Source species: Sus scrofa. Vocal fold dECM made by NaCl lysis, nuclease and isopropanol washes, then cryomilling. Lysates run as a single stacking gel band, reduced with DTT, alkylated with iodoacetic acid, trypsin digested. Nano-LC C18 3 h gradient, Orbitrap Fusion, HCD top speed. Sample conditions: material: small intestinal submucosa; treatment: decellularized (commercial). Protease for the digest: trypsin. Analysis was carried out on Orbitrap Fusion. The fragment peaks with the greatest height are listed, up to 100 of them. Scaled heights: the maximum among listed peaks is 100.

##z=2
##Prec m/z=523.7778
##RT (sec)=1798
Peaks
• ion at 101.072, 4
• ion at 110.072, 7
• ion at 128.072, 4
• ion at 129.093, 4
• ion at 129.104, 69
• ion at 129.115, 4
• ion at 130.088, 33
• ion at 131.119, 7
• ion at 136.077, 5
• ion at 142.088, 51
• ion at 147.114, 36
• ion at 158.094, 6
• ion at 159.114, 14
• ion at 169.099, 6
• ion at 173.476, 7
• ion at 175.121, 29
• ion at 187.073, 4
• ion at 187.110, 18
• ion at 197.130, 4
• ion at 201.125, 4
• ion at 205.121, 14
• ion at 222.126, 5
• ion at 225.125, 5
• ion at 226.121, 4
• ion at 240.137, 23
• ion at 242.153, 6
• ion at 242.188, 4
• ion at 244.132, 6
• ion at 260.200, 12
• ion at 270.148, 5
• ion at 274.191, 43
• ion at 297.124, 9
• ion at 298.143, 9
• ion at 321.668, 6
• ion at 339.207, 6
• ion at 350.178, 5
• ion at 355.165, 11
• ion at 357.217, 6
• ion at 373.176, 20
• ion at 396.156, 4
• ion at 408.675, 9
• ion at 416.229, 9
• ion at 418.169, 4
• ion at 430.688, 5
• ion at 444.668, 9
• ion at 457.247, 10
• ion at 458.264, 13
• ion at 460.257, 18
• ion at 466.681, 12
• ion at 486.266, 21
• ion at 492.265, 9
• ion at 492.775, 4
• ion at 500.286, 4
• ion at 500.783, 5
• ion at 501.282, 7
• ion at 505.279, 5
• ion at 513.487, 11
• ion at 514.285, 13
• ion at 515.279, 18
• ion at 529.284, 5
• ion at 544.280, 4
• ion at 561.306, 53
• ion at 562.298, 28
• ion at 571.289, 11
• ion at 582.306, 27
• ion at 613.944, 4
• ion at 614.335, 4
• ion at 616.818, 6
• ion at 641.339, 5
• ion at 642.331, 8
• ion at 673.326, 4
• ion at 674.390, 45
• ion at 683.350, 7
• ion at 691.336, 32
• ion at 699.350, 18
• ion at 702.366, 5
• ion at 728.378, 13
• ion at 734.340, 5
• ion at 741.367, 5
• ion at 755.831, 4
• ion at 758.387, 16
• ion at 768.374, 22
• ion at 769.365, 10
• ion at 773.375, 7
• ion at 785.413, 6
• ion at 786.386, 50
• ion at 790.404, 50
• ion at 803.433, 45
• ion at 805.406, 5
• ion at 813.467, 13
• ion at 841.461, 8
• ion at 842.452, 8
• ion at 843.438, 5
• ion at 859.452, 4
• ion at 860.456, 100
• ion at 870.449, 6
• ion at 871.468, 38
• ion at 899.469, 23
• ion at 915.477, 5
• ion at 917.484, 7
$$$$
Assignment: K[+58.0055]GEITGEVR 55%; K[+58.0055]GELTGEVR 20%; something else 25%
I/L variants: identical fragment masses.
Observed mass: 1045.541 Da
Peak assignments under the best match:
imm(R): 129.115
y1-NH3: 158.094
a1: 159.114
y1: 175.121
b2-H2O: 226.121
b2: 244.132
y2: 274.191
b3-H2O: 355.165
b3: 373.176
a4: 458.264
y4: 460.257
b4: 486.266
y5-NH3: 544.280
y5: 561.306
y6: 674.390
b7: 773.375
y7: 803.433
y8-H2O: 842.452
y8: 860.456